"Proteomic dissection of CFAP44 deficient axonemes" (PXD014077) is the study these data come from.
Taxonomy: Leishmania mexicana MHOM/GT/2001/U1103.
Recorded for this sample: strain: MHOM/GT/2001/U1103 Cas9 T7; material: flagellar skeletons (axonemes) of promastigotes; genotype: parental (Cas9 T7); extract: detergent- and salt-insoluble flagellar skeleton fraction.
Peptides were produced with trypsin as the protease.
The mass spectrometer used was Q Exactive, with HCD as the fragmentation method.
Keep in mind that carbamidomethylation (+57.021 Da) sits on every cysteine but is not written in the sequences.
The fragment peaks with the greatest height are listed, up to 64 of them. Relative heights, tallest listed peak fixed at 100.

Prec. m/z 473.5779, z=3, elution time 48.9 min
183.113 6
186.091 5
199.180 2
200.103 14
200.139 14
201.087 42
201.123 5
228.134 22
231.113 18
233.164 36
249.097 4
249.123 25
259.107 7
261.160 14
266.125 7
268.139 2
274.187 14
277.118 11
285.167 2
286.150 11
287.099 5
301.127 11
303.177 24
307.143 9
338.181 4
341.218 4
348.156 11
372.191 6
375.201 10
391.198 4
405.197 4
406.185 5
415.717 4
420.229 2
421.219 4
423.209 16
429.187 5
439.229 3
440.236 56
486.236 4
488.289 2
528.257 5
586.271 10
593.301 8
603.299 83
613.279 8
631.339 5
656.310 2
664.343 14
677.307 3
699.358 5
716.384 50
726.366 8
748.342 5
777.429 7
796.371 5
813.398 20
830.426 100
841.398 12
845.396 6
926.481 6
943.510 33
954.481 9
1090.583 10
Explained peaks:
| m/z | ion |
|---|---|
| 200.103 | b3 |
| 200.139 | LN-CO internal |
| 201.087 | AE internal |
| 228.134 | LN internal |
| 233.164 | FL-CO internal |
| 249.123 | EF-CO internal |
| 259.107 | EF-H2O internal |
| 261.160 | FL internal |
| 266.125 | HQ internal |
| 277.118 | EF internal |
| 285.167 | y2-H2O |
| 286.150 | y2-NH3 |
| 301.127 | YH internal |
| 303.177 | y2 |
| 341.218 | LNL internal |
| 348.156 | AEF internal |
| 375.201 | FLN internal |
| 391.198 | NLY internal |
| 415.717 | y6²⁺ |
| 423.209 | y3-NH3 |
| 429.187 | YHQ internal |
| 440.236 | y3 |
| 488.289 | FLNL internal |
| 528.257 | NLYH internal |
| 586.271 | y4-NH3 |
| 603.299 | y4 |
| 699.358 | y5-NH3 |
| 716.384 | y5 |
| 813.398 | y6-NH3 |
| 830.426 | y6 |
| 926.481 | y7-NH3 |
| 943.510 | y7 |
| 1090.583 | y8 |
Assignment: GAAEFLNLYHQR
Confidence in the match: 0.99
Molecular formula: C64H95N19O18
Calculated monoisotopic mass: 1417.7102 Da
Precursor error: +1.1 ppm
Bonds covered: 8 of 11
Species: Leishmania mexicana
Neutral mass: 1417.712 Da
Order not shown by the fragments: G1-A3, Q11-R12